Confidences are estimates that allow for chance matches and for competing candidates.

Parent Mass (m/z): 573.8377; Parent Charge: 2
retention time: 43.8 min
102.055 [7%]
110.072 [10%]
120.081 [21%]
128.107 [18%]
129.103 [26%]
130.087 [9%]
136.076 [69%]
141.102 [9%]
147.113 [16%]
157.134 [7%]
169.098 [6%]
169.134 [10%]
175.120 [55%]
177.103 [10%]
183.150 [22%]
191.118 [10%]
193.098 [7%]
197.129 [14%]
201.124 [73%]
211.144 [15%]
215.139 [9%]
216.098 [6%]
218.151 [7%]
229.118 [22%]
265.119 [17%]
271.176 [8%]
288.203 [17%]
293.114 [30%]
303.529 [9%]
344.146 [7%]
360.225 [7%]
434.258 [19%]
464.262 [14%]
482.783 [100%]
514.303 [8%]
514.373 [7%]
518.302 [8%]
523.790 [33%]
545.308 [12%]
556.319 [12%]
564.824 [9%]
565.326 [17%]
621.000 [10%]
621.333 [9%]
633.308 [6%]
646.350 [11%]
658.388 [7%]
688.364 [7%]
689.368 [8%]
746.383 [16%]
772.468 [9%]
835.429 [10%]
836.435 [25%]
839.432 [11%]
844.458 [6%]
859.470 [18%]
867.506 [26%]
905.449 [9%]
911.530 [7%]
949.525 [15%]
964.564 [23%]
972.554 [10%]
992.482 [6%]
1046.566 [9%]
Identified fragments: 102.055: imm(E), 120.081: imm(F), 175.120: y1, 191.118: a2, 271.176: y2-NH3, 288.203: y2, 514.373: y4, 565.326: parent-NH3++, 746.383: b6, 859.470: b7, 911.530: y7-NH3, 972.554: b8
Assignment: AFREEILIR, 98%
Elemental formula: C52H87N15O14 | Theoretical neutral mass: 1145.6557 Da | Backbone bonds with an ion: 4 of 8 | Measured neutral mass: 1145.661 Da | Order not shown by the fragments: A1-E5

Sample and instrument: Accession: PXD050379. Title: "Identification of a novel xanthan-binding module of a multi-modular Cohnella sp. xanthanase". The origin of the sample is Cohnella sp. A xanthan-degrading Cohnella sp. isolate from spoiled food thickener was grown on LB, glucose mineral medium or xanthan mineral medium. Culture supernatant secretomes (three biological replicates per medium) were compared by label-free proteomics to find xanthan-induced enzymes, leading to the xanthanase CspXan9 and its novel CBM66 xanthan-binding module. Experimental condition: strain: 56 VKM B-36720; genome: JAZDQE000000000; material: culture supernatant (secretome); extract: in-gel tryptic digest. The peptides come from proteins digested with trypsin. Fragmentation by HCD; spectra measured on Q Exactive HF.